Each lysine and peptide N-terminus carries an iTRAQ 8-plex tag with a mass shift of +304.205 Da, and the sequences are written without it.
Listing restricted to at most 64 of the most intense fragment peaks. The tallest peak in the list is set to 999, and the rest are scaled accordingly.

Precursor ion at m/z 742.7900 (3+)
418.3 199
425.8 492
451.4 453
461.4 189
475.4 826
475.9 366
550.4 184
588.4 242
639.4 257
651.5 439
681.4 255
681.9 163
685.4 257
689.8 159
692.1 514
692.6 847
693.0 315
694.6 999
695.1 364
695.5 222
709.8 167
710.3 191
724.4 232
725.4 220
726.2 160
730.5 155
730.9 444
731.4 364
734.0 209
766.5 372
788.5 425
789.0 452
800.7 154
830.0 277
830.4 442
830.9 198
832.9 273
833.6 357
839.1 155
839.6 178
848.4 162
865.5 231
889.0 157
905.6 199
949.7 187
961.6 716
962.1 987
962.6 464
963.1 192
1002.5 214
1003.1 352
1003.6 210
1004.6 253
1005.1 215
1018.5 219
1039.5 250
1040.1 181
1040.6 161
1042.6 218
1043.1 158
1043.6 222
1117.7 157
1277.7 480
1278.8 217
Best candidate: LKVPEWVDTVK
Conf.: 0.99
Modifications: only the fixed ones
Chemical formula: C83[13C]21H172N23[15N]3O26
Calculated mass: 2225.3552 Da
Error: -3.1 ppm
Stretches of unproven order: P4-E5
Assignments: 451.4 y(1) | 550.4 y(2) | 651.5 y(3) | 766.5 y(4) | 865.5 y(5) | 1277.7 y(8) | 639.4 y(8)++ | 418.3 b(1) | 425.8 b(2)++ | 949.7 b(3) | 475.4 b(3)++ | 588.4 b(5)++ | 681.4 b(6)++ | 730.9 b(7)++ | 788.5 b(8)++ | 839.1 b(9)++ | 889.0 b(10)++ | 1278.8 y(8) isotope

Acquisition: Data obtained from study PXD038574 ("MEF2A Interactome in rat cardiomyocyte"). Species sampled: Rattus norvegicus. Conditions of this sample: strain: Sprague Dawley; material: primary neonatal cardiomyocytes; treatment: anti-Flag immunoprecipitation; medium: DMEM/F12 with 10% fetal bovine serum; mixed conditions: 3 Flag-MEF2A transfected and 3 non-transfected control IPs. Peptides were generated by digestion with trypsin. Measured on Orbitrap Fusion (CID). Low-resolution MS/MS; allow 0.5 m/z on fragment masses.